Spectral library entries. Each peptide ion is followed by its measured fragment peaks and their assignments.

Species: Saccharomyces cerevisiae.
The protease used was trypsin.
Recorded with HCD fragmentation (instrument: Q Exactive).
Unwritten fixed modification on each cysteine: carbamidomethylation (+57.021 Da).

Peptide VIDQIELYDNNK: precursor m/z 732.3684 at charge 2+
185.1645/1.000 [a2] 129.1019/0.549 [y1-18] 136.0756/0.522 [imm Y] 895.4161/0.461 [y7]
213.1590/0.460 [b2] 244.0918/0.394 [internal DQ] 147.1125/0.307 [y1] 1251.5693/0.299 [y10]
653.2855/0.269 [y5] 490.2250/0.257 [y4] 1008.4898/0.250 [y8] 244.9911/0.235
357.1758/0.210 [internal IDQ] 766.3705/0.189 [y6] 120.0808/0.178 1007.5277/0.178
130.0861/0.101 [y1-17] 101.0711/0.100 [imm Q] 175.1178/0.097 877.4023/0.095 [y7-18]
345.2100/0.095 375.1975/0.092 [y3] 260.1951/0.091 190.0643/0.090
243.1090/0.087 908.4541/0.087 229.1176/0.085 [internal ID] 133.0606/0.078
215.1380/0.077 [internal IE-28] 197.1280/0.075 328.1855/0.075 [b3] 780.4101/0.074
1223.5872/0.074 678.8970/0.073 312.1539/0.072 201.1222/0.072 [internal ID-28]
235.0860/0.071 243.1320/0.068 [internal IE] 541.3323/0.068 456.2419/0.068 [b4]
183.1122/0.067 133.0427/0.066 242.1487/0.066 [internal QI] 228.1335/0.066
630.7823/0.066 816.4160/0.064 955.5572/0.063 358.1712/0.063 [y3-17]
244.1652/0.063 159.0916/0.063 258.1426/0.062 715.3778/0.062
1221.5649/0.060 617.7979/0.060 724.3624/0.058 226.0810/0.058
413.1730/0.058 750.3903/0.057 606.8640/0.056 672.3887/0.056
545.2305/0.052 233.7276/0.052 216.0972/0.050 [internal DQ-28] 434.1345/0.050
Chance of being right: 99%